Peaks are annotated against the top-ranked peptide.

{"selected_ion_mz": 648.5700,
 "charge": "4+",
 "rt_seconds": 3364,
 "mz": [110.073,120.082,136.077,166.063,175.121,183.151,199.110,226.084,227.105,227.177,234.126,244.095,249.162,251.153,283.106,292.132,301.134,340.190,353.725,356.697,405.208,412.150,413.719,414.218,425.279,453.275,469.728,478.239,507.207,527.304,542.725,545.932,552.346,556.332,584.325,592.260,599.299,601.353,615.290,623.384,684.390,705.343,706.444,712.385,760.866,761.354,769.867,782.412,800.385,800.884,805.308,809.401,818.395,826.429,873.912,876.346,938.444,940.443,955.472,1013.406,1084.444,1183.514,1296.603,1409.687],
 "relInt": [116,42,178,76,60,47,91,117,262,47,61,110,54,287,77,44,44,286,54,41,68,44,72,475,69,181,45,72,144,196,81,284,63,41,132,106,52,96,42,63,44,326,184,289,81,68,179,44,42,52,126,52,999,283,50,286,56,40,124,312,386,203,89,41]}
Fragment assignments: Imm-H 110.073, Imm-Y 136.077, b2 251.153, int. PEL 340.190, b6^2 356.697, b7-NH3^2 405.208, b7^2 413.719, b3 414.218, int. PELL 453.275, b8-NH3^2 469.728, b8^2 478.239, b4 527.304, int. PELLV 552.346, a5 556.332, b5 584.325, int. PELLVA 623.384, a6 684.390, b6 712.385, b7-NH3 809.401, b7 826.429, b8-NH3 938.444, b8 955.472
Proposed peptides:
1) IHYIGQNEPELLVAHAYTRYM[Oxidation]G [0.90]
Mods: oxidation on M21
Mass error: -5.0 ppm
Backbone bonds with an ion: 7 of 21
Taxon: Homo sapiens
Observed mass: 2590.251 Da
Stretches of unproven order: I1-H2, P9-G22

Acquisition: Organism(s): Homo sapiens. These are HCD spectra.